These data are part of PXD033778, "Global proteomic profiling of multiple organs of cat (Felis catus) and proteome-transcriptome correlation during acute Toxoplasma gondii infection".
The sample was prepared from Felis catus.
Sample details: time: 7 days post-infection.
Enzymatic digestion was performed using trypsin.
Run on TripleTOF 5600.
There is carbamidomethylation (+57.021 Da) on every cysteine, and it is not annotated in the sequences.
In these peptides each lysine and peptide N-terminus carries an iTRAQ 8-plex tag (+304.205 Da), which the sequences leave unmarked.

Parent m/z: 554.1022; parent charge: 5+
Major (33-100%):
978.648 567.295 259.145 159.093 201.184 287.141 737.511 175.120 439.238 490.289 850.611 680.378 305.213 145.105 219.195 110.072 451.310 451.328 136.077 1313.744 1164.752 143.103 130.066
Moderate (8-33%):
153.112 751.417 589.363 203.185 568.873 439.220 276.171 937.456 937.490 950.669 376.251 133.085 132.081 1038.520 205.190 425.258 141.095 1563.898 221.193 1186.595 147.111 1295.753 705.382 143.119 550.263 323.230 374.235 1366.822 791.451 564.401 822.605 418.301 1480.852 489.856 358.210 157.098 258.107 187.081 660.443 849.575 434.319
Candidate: KLQWMAGGTFTGEALQYTR
Match confidence: very strong
Formula: C111[13C]14H196N32[15N]2O34S; Calculated monoisotopic mass: 2765.4784 Da; Precursor mass error: -1.4 ppm; Intensity explained: 48%; Protein's organism: Felis catus; Residues whose order the peaks leave open: G12-E13
Ions assigned: 136.077: imm(Y); 159.093: imm(W); 175.120: y1; 259.145: y2-NH3; 276.171: y2; 305.213: intact tag; 439.238: y3; 550.263: y4-NH3; 567.295: y4; 680.378: y5; 737.511: b1; 751.417: y6; 791.451: b9^2; 822.605: a2; 850.611: b2; 937.490: y8; 950.669: a3; 978.648: b3; 1038.520: y9; 1164.752: b4; 1295.753: b5; 1366.822: b6; 1480.852: b8; 1563.898: b9-H2O